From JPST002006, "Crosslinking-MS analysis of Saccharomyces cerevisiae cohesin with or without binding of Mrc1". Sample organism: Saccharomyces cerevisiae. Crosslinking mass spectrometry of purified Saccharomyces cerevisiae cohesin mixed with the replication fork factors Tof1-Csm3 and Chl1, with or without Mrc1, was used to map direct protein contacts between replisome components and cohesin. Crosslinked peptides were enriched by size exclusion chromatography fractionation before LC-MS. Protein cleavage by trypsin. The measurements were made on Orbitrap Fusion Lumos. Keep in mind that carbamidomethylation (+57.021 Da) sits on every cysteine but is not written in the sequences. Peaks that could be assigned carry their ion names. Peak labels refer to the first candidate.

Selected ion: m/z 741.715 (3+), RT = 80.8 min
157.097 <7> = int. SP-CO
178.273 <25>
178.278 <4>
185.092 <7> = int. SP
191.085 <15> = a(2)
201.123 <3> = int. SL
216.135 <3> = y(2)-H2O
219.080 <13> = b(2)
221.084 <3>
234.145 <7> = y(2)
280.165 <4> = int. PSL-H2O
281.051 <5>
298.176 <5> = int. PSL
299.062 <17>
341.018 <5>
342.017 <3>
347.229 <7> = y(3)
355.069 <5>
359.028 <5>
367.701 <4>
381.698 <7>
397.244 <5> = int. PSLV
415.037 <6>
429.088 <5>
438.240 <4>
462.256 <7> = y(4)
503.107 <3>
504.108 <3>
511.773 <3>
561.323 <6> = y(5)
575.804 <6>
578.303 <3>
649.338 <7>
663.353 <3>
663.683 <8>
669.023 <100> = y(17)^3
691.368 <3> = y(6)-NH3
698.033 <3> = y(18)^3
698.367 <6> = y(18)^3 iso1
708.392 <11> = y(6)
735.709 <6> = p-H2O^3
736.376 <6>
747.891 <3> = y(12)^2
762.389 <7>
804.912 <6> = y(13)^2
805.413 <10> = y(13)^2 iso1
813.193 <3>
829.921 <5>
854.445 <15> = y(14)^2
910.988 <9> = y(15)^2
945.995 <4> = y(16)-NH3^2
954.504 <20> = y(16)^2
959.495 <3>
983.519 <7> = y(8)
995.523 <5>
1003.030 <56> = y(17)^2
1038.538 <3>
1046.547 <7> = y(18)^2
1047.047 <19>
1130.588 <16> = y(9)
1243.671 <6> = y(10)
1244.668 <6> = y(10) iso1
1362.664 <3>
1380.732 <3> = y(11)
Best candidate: MSPSLVNNHLFQFFVDLSK
Confidence: very strong
Modified residues: none
Chemical formula: C103H155N25O28S
Theoretical neutral mass: 2222.1194 Da
Share of listed intensity explained: 67%
Cleavages seen: 16 of 18
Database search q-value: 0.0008
Protein's organism: Saccharomyces cerevisiae